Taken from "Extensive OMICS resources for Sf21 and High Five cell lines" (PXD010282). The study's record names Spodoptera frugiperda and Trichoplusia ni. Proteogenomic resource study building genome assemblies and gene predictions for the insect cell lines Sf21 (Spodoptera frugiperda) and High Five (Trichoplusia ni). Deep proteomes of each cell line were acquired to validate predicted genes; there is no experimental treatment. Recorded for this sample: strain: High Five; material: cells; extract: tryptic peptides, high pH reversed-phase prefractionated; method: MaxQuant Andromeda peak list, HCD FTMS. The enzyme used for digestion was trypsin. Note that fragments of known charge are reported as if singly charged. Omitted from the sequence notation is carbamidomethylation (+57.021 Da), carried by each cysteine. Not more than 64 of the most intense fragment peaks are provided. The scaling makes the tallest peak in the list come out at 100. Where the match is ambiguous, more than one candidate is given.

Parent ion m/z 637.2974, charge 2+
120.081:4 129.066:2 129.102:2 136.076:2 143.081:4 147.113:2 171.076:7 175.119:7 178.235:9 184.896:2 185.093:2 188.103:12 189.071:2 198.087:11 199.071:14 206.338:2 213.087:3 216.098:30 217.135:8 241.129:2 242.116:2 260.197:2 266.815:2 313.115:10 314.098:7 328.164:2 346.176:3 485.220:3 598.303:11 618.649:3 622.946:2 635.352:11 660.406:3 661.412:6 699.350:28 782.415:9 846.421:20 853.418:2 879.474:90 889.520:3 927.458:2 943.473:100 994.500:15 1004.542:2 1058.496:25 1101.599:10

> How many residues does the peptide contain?
It has 10 residues.

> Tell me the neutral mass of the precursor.
1272.580 Da, the result of (m/z minus 1.00728) times 2.

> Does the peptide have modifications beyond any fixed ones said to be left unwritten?
Yes. To be listed: oxidation on M8.

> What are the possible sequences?
NTDPFTLM[Oxidation]YR
ID confidence: 99%

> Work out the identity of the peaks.
120.081  imm F
136.076  imm Y
175.119  y1
185.093  int. DP-CO
188.103  a2
198.087  b2-H2O
199.071  b2-NH3
213.087  int. DP
216.098  b2
313.115  b3-H2O
314.098  b3-NH3
328.164  int. PFT-H2O
346.176  int. PFT
485.220  y3
598.303  y4
635.352  y5-CH4SO
699.350  y5
782.415  y6-CH4SO
846.421  y6
879.474  y7-CH4SO
943.473  y7
994.500  y8-CH4SO
1058.496  y8

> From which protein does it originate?
Centromere protein L (LOC113504327, A0A7E5WNS4, Trichoplusia ni), residues 187 to 196.